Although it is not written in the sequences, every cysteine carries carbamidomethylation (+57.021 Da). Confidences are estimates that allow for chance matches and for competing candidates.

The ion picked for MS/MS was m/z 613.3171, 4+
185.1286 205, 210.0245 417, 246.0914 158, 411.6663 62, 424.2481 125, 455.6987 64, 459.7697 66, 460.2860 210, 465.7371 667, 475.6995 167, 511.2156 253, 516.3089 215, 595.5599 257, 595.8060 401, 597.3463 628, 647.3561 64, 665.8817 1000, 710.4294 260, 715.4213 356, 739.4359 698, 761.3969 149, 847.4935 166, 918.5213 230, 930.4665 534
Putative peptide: APNNQHCAQVGELLAHIHLATR
Assignment confidence: 90%
Modified residues: only the fixed ones
Elemental formula: C104H168N36O31S
Precursor error: -0.2 ppm
Explained intensity: 62%
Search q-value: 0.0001
Protein's organism: Pseudomonas putida
Measured neutral mass: 2449.239 Da
Residues whose order the peaks leave open: N3-C7, A8-Q9, G11-L13, L19-R22
Ions assigned: {"185.13": "LA internal", "411.67": "b(7)²⁺", "424.25": "y(7)²⁺", "459.77": "y(8)²⁺", "460.29": "y(4)", "511.22": "b(9)²⁺", "516.31": "y(9)²⁺", "595.56": "y(21)⁴⁺", "595.81": "y(21)⁴⁺+i", "597.35": "y(5)", "665.88": "y(12)²⁺", "710.43": "y(6)", "715.42": "y(13)²⁺", "761.40": "y(20)³⁺", "847.49": "y(7)", "918.52": "y(8)"}

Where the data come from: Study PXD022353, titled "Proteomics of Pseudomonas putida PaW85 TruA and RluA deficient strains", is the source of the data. The sample derives from Pseudomonas putida KT2440. Conditions of this sample: strain: PaW85 (KT2440 isogenic); material: whole cells; genotype: truA deletion; medium: M9 glucose + casamino acids; time: mid-log phase. Proteins were subjected to digestion with trypsin. Mass spectrometer: LTQ Orbitrap XL.